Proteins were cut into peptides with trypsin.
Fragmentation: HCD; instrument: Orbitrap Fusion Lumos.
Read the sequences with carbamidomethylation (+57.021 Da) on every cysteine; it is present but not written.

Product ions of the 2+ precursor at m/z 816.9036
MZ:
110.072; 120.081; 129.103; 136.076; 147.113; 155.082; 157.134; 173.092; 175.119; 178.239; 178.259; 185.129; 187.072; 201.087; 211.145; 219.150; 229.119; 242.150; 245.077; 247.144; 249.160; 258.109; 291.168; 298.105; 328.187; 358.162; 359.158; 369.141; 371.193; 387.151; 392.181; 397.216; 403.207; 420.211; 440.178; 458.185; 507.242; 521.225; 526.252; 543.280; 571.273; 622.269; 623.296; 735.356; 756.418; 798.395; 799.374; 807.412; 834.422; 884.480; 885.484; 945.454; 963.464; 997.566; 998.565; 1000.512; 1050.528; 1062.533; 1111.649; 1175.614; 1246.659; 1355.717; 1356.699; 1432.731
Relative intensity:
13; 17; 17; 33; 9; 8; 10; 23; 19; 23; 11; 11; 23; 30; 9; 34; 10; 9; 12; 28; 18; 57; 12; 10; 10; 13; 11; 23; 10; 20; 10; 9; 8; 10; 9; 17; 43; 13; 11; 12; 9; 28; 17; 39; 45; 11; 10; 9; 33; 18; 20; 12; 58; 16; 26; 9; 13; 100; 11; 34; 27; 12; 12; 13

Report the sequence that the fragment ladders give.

The precursor m/z of 816.9036 at charge 2+ translates to a neutral mass of 1631.793 Da.

y series, reading in from the C-terminus, initial value water plus a proton (19.018):
y1 147.113: +128.095 = K
y3 291.168: +144.055 = a gap consistent with G + S
y4 420.211: +129.043 = E
y5 507.242: +87.031 = S
y6 622.269: +115.027 = D
y7 735.356: +113.087 = L/I
y8 834.422: +99.066 = V
y9 963.464: +129.042 = E
y10 1062.533: +99.069 = V
y11 1175.614: +113.081 = L/I
y12 1246.659: +71.045 = A
y 1432.731: +186.072 = a gap consistent with W, or A + D, or E + G
What remains between the final y ion and the whole peptide (MH+)? 200.07 = a gap consistent with A + E

b series, read from the N-terminus, starting from a proton (1.007):
b2 201.087: +200.080 = a gap consistent with A + E
b3 258.109: +57.022 = G
b4 387.151: +129.042 = E
b5 458.185: +71.034 = A
b6 571.273: +113.088 = L/I

The steps fix {200.080}GEALVEVLDSE{144.055}K, where a mass stands for residues that they leave open. Any L could be I.

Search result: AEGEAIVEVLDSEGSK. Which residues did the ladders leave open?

AE weighs 200.080, for the gap of 200.080.
GS weighs 144.053, for the gap of 144.055.
Whole peptide: calculated 1631.789 Da, measured 1631.793.

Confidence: confident, 99%
Ions assigned: 129.10: y1-H2O, 147.11: y1, 157.13: int AI-CO, 173.09: a2, 185.13: int AI, 187.07: int EG, 201.09: b2, 229.12: int VE, 258.11: b3, 291.17: y3, 328.19: int VEV, 359.16: a4, 369.14: b4-H2O, 371.19: int GEAI, 387.15: b4, 420.21: y4, 440.18: b5-H2O, 458.19: b5, 507.24: y5, 543.28: a6, 571.27: b6, 622.27: y6, 735.36: y7, 834.42: y8, 945.45: y9-H2O, 963.46: y9, 1062.53: y10, 1175.61: y11, 1246.66: y12, 1432.73: y14